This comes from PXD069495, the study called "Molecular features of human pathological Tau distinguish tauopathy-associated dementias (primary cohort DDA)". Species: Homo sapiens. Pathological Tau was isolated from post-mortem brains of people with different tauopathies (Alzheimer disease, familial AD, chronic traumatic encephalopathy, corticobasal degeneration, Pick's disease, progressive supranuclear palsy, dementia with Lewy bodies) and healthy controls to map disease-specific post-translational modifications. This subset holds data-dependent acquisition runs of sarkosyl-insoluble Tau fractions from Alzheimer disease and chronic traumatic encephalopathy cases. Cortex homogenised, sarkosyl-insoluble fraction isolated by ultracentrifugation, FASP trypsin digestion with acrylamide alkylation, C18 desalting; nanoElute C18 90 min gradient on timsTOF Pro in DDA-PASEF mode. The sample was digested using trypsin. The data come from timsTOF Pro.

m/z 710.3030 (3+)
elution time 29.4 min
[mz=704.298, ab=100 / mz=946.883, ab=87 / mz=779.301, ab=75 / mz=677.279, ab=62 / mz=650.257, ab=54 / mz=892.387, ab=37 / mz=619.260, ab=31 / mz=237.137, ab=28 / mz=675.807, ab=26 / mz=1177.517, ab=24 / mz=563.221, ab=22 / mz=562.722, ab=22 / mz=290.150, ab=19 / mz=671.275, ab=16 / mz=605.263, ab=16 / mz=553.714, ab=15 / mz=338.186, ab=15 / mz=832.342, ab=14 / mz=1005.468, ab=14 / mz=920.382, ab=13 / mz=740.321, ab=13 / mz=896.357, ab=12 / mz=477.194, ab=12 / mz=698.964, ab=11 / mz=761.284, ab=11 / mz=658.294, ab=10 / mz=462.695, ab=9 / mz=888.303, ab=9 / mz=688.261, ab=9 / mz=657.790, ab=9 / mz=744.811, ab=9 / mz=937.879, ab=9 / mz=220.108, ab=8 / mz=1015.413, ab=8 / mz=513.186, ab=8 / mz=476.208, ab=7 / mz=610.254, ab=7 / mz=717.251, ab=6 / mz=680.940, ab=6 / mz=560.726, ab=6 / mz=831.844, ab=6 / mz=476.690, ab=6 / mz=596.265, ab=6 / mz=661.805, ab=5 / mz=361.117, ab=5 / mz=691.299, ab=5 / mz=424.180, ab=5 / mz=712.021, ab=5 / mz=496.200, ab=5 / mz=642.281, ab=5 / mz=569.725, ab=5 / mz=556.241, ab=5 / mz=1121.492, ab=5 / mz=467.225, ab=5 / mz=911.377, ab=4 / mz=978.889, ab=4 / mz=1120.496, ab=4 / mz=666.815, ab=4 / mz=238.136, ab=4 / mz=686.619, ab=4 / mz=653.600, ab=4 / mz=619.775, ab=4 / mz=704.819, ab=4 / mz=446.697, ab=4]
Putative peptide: VHTEC(pam)C(pam)HGDLLEC(pam)ADDR
Estimated confidence: firm, 99%
PTMs: propionamide on C5, propionamide on C6 and propionamide on C13; Error: +4.7 ppm; Cleavages seen: 14 of 16; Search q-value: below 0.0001; From protein: Albumin (ALB, P02768); Protein's organism: Homo sapiens; Observed mass: 2127.887 Da; Order not fixed by the main ion series: A14-D15, D16-R17
Assignments: b2 237.137, y2 290.150, b3 338.186, int C(pam)AD 361.117, y7(2+) 446.697, b4 467.225, y4 476.208, b7(2+) 476.690, b8-H2O(2+) 496.200, b9-H2O(2+) 553.714, b9(2+) 562.722, b9(2+) isotope 563.221, b10-H2O(2+) 610.254, b10(2+) 619.260, y5 650.257, y11(2+) 657.790, y11(2+) isotope 658.294, b11(2+) 675.807, y16(3+) 677.279, precursor-H2O(3+) 704.298, b12(2+) 740.321, y12(2+) 744.811, y6-H2O 761.284, y6 779.301, y13(2+) 831.844, y7 892.387, y14(2+) 896.357, b15-H2O(2+) 911.377, b15(2+) 920.382, y15-H2O(2+) 937.879, y15(2+) 946.883, y8 1005.468, y16(2+) 1015.413, y9 1120.496, y9 isotope 1121.492, y10 1177.517